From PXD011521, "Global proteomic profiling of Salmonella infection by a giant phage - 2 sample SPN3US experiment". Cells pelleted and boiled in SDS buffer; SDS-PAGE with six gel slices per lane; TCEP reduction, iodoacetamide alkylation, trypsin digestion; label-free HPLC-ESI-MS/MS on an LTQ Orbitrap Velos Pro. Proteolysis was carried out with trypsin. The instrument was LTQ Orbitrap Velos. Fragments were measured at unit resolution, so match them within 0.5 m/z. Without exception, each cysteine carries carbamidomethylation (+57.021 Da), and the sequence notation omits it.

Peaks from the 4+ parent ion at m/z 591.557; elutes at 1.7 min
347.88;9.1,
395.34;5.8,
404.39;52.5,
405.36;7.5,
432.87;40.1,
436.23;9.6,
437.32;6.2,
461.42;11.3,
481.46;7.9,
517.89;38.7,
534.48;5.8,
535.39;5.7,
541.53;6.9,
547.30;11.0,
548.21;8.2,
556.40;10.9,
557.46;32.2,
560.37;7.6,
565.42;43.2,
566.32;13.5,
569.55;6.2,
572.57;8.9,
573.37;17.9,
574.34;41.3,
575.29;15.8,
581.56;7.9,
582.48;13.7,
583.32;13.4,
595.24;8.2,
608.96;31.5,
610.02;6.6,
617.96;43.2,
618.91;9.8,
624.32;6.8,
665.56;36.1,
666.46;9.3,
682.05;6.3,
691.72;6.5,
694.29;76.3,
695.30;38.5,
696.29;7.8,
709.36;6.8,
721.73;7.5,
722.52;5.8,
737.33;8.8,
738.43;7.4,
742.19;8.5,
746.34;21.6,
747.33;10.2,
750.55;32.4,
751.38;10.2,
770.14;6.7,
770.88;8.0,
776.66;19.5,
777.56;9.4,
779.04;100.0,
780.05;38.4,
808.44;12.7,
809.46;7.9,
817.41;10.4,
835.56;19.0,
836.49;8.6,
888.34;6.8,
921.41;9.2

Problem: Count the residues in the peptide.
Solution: Length: 23 residues.

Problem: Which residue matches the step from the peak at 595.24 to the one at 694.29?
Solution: Observed difference: 99.05. Matching residue: valine (V). Residue mass: 99.07.

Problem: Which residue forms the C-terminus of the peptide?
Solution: The residue is arginine (R).

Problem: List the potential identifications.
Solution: HLADTGVLGGIISGAIAAYM(+15.99)FNR
Match probability: 0.99

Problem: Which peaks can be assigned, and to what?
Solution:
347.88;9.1 [b7++],
395.34;5.8 [?],
404.39;52.5 [b8++],
405.36;7.5 [?],
432.87;40.1 [b9++],
436.23;9.6 [y3],
437.32;6.2 [?],
461.42;11.3 [b10++],
481.46;7.9 [?],
517.89;38.7 [b11++],
534.48;5.8 [?],
535.39;5.7 [?],
541.53;6.9 [?],
547.30;11.0 [?],
548.21;8.2 [?],
556.40;10.9 [?],
557.46;32.2 [?],
560.37;7.6 [?],
565.42;43.2 [?],
566.32;13.5 [?],
569.55;6.2 [?],
572.57;8.9 [?],
573.37;17.9 [?],
574.34;41.3 [b12++],
575.29;15.8 [?],
581.56;7.9 [?],
582.48;13.7 [?],
583.32;13.4 [?],
595.24;8.2 [b6],
608.96;31.5 [y11++],
610.02;6.6 [?],
617.96;43.2 [b13++],
618.91;9.8 [?],
624.32;6.8 [?],
665.56;36.1 [y12++],
666.46;9.3 [?],
682.05;6.3 [b15++],
691.72;6.5 [?],
694.29;76.3 [b7],
695.30;38.5 [b7 13C],
696.29;7.8 [?],
709.36;6.8 [?],
721.73;7.5 [?],
722.52;5.8 [?],
737.33;8.8 [?],
738.43;7.4 [?],
742.19;8.5 [?],
746.34;21.6 [y5],
747.33;10.2 [y5 13C],
750.55;32.4 [y14++],
751.38;10.2 [?],
770.14;6.7 [?],
770.88;8.0 [?],
776.66;19.5 [?],
777.56;9.4 [?],
779.04;100.0 [y15++],
780.05;38.4 [?],
808.44;12.7 [?],
809.46;7.9 [?],
817.41;10.4 [y6],
835.56;19.0 [y16++],
836.49;8.6 [?],
888.34;6.8 [y7],
921.41;9.2 [b10]

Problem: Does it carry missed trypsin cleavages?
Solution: There are none.

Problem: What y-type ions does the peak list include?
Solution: y3, y5, y6, y7, y11, y12, y14, y15 and y16.